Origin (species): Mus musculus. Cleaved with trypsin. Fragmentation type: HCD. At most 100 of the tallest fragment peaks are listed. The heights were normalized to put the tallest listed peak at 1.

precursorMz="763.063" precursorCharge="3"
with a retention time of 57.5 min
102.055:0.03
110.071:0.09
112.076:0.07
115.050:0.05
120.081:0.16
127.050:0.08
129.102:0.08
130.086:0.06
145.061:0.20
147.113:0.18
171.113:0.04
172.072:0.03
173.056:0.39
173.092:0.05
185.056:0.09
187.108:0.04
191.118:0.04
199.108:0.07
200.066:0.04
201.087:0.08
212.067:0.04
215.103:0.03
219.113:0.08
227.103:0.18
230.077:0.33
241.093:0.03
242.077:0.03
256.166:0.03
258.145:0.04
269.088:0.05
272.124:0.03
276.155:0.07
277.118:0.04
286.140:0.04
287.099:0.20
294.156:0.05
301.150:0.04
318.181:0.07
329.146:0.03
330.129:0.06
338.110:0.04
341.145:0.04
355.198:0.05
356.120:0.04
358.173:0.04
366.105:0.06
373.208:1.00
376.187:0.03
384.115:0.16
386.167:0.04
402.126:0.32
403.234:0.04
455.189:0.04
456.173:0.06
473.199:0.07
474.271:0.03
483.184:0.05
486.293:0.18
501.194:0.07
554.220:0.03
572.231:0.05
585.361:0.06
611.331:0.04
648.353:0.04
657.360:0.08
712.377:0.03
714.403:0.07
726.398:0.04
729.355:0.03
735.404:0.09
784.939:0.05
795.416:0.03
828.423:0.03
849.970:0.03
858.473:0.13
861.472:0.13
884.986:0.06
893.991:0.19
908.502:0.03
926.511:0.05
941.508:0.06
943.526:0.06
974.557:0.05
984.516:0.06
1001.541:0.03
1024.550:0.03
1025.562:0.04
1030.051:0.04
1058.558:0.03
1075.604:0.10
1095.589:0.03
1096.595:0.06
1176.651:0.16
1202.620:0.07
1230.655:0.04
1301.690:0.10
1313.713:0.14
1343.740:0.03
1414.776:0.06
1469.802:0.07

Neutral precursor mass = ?
It is 2286.167 Da, since (m/z − 1.00728) × 3 gives that value.

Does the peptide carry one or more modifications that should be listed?
Yes (formylation on K10).

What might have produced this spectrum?
DGGGDVAFVK(+27.99)HTTIFEVLPEK
Confidence: probable, 90%
Not ruled out: none found

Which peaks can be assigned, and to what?
102.055: imm. E | 110.071: imm. H | 115.050: int. GG | 120.081: imm. F | 129.102: y1-H2O | 130.086: y1-NH3 | 145.061: a2 | 147.113: y1 | 171.113: int. VA | 172.072: int. GGG | 173.056: b2 | 187.108: y3²⁺ | 191.118: int. AF-CO | 199.108: int. PE-CO | 212.067: b3-H2O | 215.103: int. DV | 219.113: int. AF | 227.103: int. PE | 230.077: b3 | 256.166: int. VK(+27.99) | 258.145: y2-H2O | 269.088: b4-H2O | 272.124: int. GDV | 276.155: y2 | 277.118: int. FE | 286.140: int. DVA | 287.099: b4 | 294.156: int. K(+27.99)H | 318.181: int. VAF | 329.146: int. GGDV | 355.198: y3-H2O | 358.173: int. FEV-H2O | 373.208: y3 | 376.187: int. FEV | 384.115: b5-H2O | 402.126: b5 | 403.234: int. FVK(+27.99) | 473.199: a6 | 474.271: int. AFVK(+27.99) | 483.184: b6-H2O | 486.293: y4 | 501.194: b6 | 554.220: b7-H2O | 572.231: b7 | 585.361: y5 | 648.353: y11-H2O²⁺ | 657.360: y11²⁺ | 714.403: y6 | 726.398: y12-H2O²⁺ | 735.404: y12²⁺ | 784.939: y13²⁺ | 858.473: y14²⁺ | 861.472: y7 | 884.986: y15-H2O²⁺ | 893.991: y15²⁺ | 943.526: y16²⁺ | 974.557: y8 | 1075.604: y9 | 1176.651: y10 | 1313.713: y11 | 1469.802: y12

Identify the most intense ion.
Peak at m/z 373.208, assigned y3: the last 3 residues (PEK), charge 1+.